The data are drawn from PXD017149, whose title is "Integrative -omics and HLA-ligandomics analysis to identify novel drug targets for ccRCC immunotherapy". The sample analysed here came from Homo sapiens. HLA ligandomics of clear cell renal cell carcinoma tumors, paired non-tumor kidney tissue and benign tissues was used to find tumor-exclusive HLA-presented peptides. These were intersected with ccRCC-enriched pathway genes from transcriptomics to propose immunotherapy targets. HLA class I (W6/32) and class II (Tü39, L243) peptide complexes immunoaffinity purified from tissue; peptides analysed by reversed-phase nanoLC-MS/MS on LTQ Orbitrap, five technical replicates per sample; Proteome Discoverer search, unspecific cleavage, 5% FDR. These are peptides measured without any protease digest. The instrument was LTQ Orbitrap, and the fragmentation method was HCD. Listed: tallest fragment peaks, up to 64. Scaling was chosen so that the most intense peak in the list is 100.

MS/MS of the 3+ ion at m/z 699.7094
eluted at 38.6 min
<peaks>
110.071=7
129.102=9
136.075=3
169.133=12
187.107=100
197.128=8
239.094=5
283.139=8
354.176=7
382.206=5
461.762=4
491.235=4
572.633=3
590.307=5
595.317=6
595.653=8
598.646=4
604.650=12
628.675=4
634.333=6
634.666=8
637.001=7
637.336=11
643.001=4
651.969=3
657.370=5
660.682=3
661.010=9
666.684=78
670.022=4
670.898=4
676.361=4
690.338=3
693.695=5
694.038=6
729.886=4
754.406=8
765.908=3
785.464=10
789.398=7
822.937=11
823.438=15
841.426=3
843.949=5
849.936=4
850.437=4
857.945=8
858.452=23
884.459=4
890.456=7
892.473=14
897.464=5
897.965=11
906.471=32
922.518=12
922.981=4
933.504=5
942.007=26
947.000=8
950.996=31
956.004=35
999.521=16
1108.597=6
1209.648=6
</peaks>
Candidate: VPGQAHAQVTWHKRGGSLPA [very strong, 99%]
Molecular formula: C93H145N31O25
Precursor mass error: +1.7 ppm
Backbone bonds with an ion: 12 of 19
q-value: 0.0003
Source protein: Basement membrane-specific heparan sulfate proteoglycan core protein (HSPG2, P98160)
Position in protein: 2175-2194
Taxon: Homo sapiens
Order not fixed by the main ion series: G3-Q4, A7-Q8, R14-L18, P19-A20
Interpreted peaks: 110.071 imm H, 169.133 a2+, 187.107 y2+, 197.128 b2+, 283.139 internal PGQ, 354.176 internal PGQA, 382.206 b4+, 461.762 y9++, 491.235 internal PGQAH, 590.307 b6+, 634.333 y18+++, 634.666 y18+++ isotope, 657.370 y7+, 666.684 y19+++, 693.695 parent-H2O+++, 754.406 y14++, 785.464 y8+, 789.398 b8+, 822.937 y15++, 823.438 y15++ isotope, 849.936 y16-NH3++, 850.437 y16-NH3++ isotope, 858.452 y16++, 890.456 b17-H2O++, 922.518 y9+, 947.000 b18-H2O++, 950.996 y18++, 956.004 b18++, 999.521 y19++, 1108.597 y10+, 1209.648 y11+